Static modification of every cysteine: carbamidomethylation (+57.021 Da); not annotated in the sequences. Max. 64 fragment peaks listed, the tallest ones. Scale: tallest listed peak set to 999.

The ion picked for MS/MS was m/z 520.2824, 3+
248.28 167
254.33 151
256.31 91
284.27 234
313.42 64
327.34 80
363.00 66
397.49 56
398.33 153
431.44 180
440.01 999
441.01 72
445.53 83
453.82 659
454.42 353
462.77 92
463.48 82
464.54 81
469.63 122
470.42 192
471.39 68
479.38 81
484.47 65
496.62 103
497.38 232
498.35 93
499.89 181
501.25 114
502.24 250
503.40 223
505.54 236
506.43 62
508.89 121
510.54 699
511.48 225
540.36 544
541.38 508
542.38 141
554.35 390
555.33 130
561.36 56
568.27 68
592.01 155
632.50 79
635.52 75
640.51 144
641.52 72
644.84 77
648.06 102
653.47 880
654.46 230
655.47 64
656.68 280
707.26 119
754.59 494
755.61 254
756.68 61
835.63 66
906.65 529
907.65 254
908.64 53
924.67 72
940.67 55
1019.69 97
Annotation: no ion series assigned
Peptide call: unidentified
Neutral mass: 1557.825 Da

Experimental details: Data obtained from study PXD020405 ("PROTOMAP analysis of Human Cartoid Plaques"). The sample is from Homo sapiens. enzyme=trypsin. Fragmentation | CID. Low-resolution MS/MS; allow 0.5 m/z on fragment masses.